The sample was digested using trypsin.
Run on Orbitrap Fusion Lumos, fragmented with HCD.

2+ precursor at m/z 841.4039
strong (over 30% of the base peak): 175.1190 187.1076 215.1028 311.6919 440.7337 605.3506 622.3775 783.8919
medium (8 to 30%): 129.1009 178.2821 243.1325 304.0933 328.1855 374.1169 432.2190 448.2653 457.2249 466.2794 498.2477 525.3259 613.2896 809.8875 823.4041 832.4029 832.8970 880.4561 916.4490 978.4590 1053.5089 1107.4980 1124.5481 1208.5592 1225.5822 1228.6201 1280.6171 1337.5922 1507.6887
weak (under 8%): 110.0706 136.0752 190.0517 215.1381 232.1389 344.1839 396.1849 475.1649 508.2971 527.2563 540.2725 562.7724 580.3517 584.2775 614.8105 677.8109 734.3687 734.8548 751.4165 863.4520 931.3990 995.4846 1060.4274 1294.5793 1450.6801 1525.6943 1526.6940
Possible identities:
  DVLETEDEEPPPRR (99%)
Modified residues: none
Calculated mass: 1680.7955 Da
Precursor error: -1.3 ppm
Explained intensity: 73%
Backbone bonds with an ion: 11 of 13
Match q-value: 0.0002
Stretches of unproven order: P11-R13
Peak assignments: {"y_1": 175.12, "a_2": 187.11, "b_2": 215.10, "int(LE-CO)": 215.14, "int(LE)": 243.13, "b_3": 328.19, "int(LET)": 344.18, "int(EDE)": 374.12, "y_7-NH3(2+)": 432.22, "y_7(2+)": 440.73, "int(PPPR)": 448.27, "b_4": 457.22, "int(ETED)": 475.16, "y_8(2+)": 498.25, "y_4-NH3": 508.30, "y_4": 525.33, "b_5-H2O": 540.27, "y_9(2+)": 562.77, "y_5-NH3": 605.35, "y_10(2+)": 613.29, "y_5": 622.38, "y_11(2+)": 677.81, "y_12(2+)": 734.37, "y_6": 751.42, "y_13(2+)": 783.89, "prec-H2O(2+)": 832.40, "prec-NH3(2+)": 832.90, "y_7": 880.46, "b_8": 931.40, "y_8-NH3": 978.46, "y_8": 995.48, "b_9": 1060.43, "y_9-NH3": 1107.50, "y_9": 1124.55, "y_10-NH3": 1208.56, "y_10": 1225.58, "y_11-NH3": 1337.59, "y_12-NH3": 1450.68, "b_13": 1507.69}